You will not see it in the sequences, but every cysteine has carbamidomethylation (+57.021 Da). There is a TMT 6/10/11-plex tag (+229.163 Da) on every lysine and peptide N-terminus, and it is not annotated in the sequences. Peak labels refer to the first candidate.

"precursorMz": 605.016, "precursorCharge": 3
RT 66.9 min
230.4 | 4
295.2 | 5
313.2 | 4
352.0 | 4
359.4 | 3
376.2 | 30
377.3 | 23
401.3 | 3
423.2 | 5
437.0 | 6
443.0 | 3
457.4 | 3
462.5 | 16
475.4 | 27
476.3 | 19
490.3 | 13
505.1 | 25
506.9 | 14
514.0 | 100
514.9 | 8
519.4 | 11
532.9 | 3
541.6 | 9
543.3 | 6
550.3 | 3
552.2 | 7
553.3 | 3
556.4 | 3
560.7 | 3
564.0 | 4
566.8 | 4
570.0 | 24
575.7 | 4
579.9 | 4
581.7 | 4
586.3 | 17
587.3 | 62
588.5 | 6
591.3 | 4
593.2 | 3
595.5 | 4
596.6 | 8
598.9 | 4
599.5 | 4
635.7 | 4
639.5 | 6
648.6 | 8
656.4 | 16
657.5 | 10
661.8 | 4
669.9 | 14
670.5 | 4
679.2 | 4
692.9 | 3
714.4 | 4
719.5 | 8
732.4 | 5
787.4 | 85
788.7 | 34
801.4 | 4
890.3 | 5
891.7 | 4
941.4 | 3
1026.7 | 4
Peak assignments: y1+ (376.2), y2+ (475.4), y3+ (586.3), y5+ (714.4), y6+ (801.4), y9++ (514.0), b3+ (543.3), b4+ (656.4), b5+ (787.4), b7+ (941.4), b8++ (506.9), b9++ (550.3), b12++ (669.9), b13++ (719.5), b7-H2O++ (462.5), b10-H2O++ (570.0)
Call: IAELMPGASGAE(-h2o)VK [fair]; alternatively IAELMPGAS(-h2o)GAEVK [speculative]
Neutral mass: 1812.026 Da

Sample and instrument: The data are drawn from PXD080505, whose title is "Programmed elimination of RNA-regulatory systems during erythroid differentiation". Species listed for the study: Homo sapiens and Mus musculus. Enzymatic digestion was performed using trypsin. Method used for fragmentation: CID. Fragments were measured at unit resolution, so match them within 0.5 m/z.